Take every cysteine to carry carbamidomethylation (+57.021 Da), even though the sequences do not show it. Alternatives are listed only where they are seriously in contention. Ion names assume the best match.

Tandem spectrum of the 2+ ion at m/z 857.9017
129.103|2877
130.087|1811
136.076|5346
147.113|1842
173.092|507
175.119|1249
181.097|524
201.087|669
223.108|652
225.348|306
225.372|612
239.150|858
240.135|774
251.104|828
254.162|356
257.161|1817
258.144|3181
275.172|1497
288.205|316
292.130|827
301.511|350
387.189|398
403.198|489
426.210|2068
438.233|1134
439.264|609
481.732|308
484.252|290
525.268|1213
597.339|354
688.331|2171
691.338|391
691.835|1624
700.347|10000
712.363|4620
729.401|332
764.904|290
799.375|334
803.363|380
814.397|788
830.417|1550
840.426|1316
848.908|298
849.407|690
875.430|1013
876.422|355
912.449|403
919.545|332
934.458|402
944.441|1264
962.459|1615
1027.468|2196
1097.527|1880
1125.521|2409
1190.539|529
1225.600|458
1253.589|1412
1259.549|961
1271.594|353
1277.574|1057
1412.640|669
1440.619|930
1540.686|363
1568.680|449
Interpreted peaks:
  147.113 y1 +K
  275.172 y2 +Q
  438.233 y3 +Y
  525.268 y4 +S
  688.331 y5 +Y
  803.363 y6 +D
  700.347 y11 2+
  201.087 b2 +AE
  912.449 b8
  1027.468 b9 +D
  1190.539 b10 +Y
  1277.574 b11 +S
  1440.619 b12 +Y
  1568.680 b13 +Q
  129.103 y1-H2O
  130.087 y1-NH3
  257.161 y2-H2O
  258.144 y2-NH3
  691.338 y11-H2O 2+
  691.835 y11-NH3 2+
  1259.549 b11-H2O
  173.092 a2
  1412.640 a12
  1540.686 a13
  848.908 prec-H2O 2+
  223.108 internal YS-CO
  251.104 internal YS
  254.162 internal PR
  292.130 internal YQ
  484.252 internal PRET
  597.339 internal PRETL
  712.363 internal PRETLD
  136.076 Imm-Y
Peptide: AEDPRETLDYSYQK
P(correct): 99%
Modified residues: none | Molecular formula: C74H111N19O28 | Theoretical neutral mass: 1713.7846 Da | Error: +2.5 ppm | Bonds covered: 8 of 13 | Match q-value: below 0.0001 | Precursor neutral mass: 1713.789 Da | Residues whose order the peaks leave open: A1-E2, P4-L8

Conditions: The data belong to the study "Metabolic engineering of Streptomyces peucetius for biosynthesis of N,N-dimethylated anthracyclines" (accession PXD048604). The sample was prepared from Streptomyces peucetius subsp. caesius. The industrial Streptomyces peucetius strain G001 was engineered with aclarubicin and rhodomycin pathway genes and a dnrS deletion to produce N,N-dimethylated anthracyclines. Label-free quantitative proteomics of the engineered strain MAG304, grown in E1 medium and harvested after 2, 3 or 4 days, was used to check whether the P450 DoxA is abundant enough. Proteins were cut into peptides with trypsin. The instrument was Q Exactive HF, and the fragmentation method was HCD.